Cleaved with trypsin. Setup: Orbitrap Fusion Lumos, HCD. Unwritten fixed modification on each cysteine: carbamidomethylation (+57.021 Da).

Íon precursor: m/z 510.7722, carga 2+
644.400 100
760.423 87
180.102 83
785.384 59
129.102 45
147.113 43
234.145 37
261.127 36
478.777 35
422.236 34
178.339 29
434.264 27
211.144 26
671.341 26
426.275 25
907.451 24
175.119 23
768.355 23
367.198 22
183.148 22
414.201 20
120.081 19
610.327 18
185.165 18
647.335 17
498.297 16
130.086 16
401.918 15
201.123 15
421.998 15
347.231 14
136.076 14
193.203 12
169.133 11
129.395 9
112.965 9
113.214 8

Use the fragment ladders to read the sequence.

The precursor sits at m/z 510.7722 with charge 2+, so the neutral mass is 1019.530 Da.

y series, C-terminal residue first, counted from water plus a proton (19.018):
y1 147.113: +128.095 = K
y2 234.145: +87.032 = S
y3 347.231: +113.086 = L/I
y ion 647.335: +300.104 = tentatively H + Y, or N + W, order unknown
y ion 760.423: +113.088 = L/I
y ion 907.451: +147.028 = M(+15.99)
Gap from the last y ion to MH+: 113.09 = L/I

Combined: LM[Oxidation]L<gap 300.104>LSK. These steps give only the mass of each gap. Leu and Ile weigh the same, so both are written L.

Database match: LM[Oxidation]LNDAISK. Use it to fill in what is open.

300.104 = NDA (calculated 300.107)
Its calculated mass is 1019.532 Da, and the precursor gives 1019.530.

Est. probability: 0.99
Ions assigned:
147.11  y1
234.15  y2
347.23  y3
647.34  y6
760.42  y7
907.45  y8
261.13  b2
129.10  y1-H2O
130.09  y1-NH3
201.12  y4-NH3++
478.78  prec-CH4SO++
414.20  int. LNDA